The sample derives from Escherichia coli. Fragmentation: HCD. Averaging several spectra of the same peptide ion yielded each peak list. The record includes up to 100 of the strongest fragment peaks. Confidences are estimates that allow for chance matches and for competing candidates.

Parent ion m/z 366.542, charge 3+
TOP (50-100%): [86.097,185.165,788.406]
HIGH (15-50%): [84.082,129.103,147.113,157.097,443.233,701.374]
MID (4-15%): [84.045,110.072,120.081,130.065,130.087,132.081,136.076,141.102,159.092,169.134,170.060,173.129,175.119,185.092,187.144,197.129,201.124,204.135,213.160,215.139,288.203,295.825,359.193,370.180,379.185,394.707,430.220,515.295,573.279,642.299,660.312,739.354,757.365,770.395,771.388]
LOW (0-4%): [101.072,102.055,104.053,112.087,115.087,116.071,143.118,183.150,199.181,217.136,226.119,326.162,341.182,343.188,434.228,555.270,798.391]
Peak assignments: 147.113 is y_1 +K, 359.193 is y_3 +PD, 515.295 is y_4 +R, 701.374 is y_5 +W, 788.406 is y_6 +S, 394.707 is y_6^2, 443.233 is y_7^2 +P, 295.825 is y_7^3, 213.160 is b_2 +VL, 129.103 is y_1-H2O, 130.087 is y_1-NH3, 341.182 is y_3-H2O, 770.395 is y_6-H2O, 434.228 is y_7-H2O^2, 185.165 is a_2, 157.097 is int(PS-CO), 185.092 is int(PS), 343.188 is int(WR), 430.220 is int(SWR), 555.270 is int(WRPD), 739.354 is int(PSWRPD), 84.082 is imm K-NH3, 86.097 is imm L/I, 112.087 is imm R-NH3, 159.092 is imm W, 771.388 is y_6-H2O isotope
ID: VLPSWRPDK
How sure: secure, 99%
Modified residues: none
Formula: C51H80N14O13
Calculated monoisotopic mass: 1096.6029 Da
Explained intensity: 69%
Cleavages seen: 6 of 8
Source protein: Uronate isomerase (uxaC, P0A8G3)
Position in protein: 180-188
Organism: Escherichia coli